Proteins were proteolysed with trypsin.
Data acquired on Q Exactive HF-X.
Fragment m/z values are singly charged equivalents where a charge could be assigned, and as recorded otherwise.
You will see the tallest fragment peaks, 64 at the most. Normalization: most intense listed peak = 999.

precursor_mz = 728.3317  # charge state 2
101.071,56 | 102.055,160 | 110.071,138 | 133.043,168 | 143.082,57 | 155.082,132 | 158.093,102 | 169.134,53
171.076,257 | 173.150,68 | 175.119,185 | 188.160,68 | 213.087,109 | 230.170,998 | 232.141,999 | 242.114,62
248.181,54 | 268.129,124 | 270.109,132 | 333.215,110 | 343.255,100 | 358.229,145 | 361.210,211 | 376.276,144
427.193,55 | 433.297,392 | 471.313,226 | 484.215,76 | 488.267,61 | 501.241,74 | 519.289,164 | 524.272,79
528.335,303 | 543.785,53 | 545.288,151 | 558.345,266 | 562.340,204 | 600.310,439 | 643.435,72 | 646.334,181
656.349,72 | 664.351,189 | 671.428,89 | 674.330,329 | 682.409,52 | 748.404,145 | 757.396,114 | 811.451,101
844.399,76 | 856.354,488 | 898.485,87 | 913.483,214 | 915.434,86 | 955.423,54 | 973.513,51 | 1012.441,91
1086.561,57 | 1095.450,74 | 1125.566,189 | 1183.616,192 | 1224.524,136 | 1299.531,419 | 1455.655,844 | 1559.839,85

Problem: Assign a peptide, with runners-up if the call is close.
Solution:
- [TMT6plex]-MYGC[Carbamidomethyl]DVGPDGR (confidence 99%)

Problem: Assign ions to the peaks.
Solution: immonium C(cam) 133.043, y1-17 158.093, y1 175.119, whole tag 230.170, y2 232.141, GPD internal 270.109, a1 333.215, b1 361.210, y4-17 427.193, y5-17 484.215, y5 501.241, b2 524.272, y6 600.310, b5 856.354, b6 955.423, b7 1012.441, y10 1095.450, b9 1224.524, p 1455.655